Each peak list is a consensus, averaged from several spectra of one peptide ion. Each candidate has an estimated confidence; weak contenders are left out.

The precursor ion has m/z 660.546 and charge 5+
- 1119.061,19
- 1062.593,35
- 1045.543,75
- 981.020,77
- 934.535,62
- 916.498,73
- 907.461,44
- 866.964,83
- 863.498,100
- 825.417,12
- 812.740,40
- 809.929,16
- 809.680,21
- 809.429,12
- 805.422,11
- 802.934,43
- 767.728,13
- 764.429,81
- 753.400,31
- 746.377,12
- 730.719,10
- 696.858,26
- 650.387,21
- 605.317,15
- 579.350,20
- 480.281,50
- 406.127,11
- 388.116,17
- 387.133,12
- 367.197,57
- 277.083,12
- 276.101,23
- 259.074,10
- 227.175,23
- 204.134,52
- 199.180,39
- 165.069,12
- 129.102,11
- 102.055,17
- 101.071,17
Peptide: IITDNLKQEEHAIVQVEEM(ox)QAVNAVLYGK [0.99]
Modifications: oxidation on M19; Formula: C144H236N38O48S; Monoisotopic mass: 3297.6915 Da; Order not fixed by the main ion series: T3-A12, G28-K29
Labelled peaks:
- 1119.061,19 (b19^2)
- 1062.593,35 (y10)
- 1045.543,75 (b18^2)
- 981.020,77 (b17^2)
- 934.535,62 (y9)
- 916.498,73 (b16^2)
- 907.461,44 (b24^3)
- 866.964,83 (b15^2)
- 863.498,100 (y8)
- 825.417,12 (?)
- 812.740,40 (b21^3)
- 809.929,16 (?)
- 809.680,21 (?)
- 809.429,12 (?)
- 805.422,11 (?)
- 802.934,43 (b14^2)
- 767.728,13 (?)
- 764.429,81 (y7)
- 753.400,31 (b13^2)
- 746.377,12 (b19^3)
- 730.719,10 (?)
- 696.858,26 (b12^2)
- 650.387,21 (y6)
- 605.317,15 (y11^2)
- 579.350,20 (y5)
- 480.281,50 (y4)
- 406.127,11 (int. EEM(ox))
- 388.116,17 (int. EEM(ox)-18)
- 387.133,12 (?)
- 367.197,57 (y3)
- 277.083,12 (int. EM(ox))
- 276.101,23 (int. M(ox)Q)
- 259.074,10 (int. EM(ox)-18)
- 227.175,23 (b2)
- 204.134,52 (y2)
- 199.180,39 (a2)
- 165.069,12 (?)
- 129.102,11 (y1-18)
- 102.055,17 (imm E)
- 101.071,17 (imm Q)

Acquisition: The specimen is from Escherichia coli. Fragmentation was carried out by HCD.